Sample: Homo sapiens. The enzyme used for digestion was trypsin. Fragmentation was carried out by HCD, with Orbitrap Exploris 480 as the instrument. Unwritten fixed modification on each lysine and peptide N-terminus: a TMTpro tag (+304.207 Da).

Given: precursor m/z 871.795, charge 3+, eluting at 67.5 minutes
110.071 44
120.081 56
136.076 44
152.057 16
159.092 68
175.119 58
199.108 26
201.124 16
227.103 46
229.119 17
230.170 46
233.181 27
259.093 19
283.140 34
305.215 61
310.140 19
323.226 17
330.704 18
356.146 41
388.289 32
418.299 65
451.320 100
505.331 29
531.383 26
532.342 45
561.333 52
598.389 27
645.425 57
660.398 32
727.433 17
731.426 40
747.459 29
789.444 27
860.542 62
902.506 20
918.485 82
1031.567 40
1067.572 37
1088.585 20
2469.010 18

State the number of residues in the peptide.
17 residues.

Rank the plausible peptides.
GAQVEEIWSLEPENFEK
Confidence: 0.98
Not ruled out: none close

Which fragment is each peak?
* 451.320 = y1
* 727.433 = y3
* 1067.572 = y6
* 561.333 = b3
* 660.398 = b4
* 789.444 = b5
* 918.485 = b6
* 1031.567 = b7
* 356.146 = int EPE
* 120.081 = F immonium
* 159.092 = W immonium
* 305.215 = intact tag